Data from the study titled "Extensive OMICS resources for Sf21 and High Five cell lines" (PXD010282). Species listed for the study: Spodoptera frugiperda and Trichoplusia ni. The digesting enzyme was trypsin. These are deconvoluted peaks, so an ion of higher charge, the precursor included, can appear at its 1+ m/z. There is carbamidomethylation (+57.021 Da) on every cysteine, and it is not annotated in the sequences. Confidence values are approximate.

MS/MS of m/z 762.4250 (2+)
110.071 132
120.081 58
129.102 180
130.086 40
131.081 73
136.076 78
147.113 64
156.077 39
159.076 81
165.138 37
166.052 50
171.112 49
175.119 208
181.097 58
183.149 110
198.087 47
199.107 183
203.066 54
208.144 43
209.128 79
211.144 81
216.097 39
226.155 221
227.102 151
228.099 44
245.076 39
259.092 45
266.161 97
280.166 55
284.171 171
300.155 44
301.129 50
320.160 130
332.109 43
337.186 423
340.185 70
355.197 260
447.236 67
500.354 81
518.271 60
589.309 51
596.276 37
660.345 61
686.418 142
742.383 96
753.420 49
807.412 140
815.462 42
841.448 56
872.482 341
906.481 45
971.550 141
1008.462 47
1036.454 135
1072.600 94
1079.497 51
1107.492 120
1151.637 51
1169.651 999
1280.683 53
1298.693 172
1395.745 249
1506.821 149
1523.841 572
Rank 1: KPEPTVGEGEVLIR
Probability correct: 99%
Lower-ranked matches: -
Modified residues: none | Calculated monoisotopic mass: 1522.8355 Da | Precursor error: -0.0 ppm | Share of listed intensity explained: 60% | Precursor neutral mass: 1522.835 Da | Stretches of unproven order: G9-E10, V11-I13
Peak labels: 171.112: PT-28 internal, 175.119: y1, 181.097: PT-18 internal, 199.107: PT internal, 208.144: b2-18, 209.128: b2-17, 226.155: b2, 227.102: PE internal, 337.186: b3-18, 355.197: b3, 500.354: y4, 686.418: y6, 753.420: parent-18^2+, 815.462: y7, 872.482: y8, 971.550: y9, 1072.600: y10, 1151.637: y11-18, 1169.651: y11, 1280.683: y12-18, 1298.693: y12, 1395.745: y13, 1523.841: parent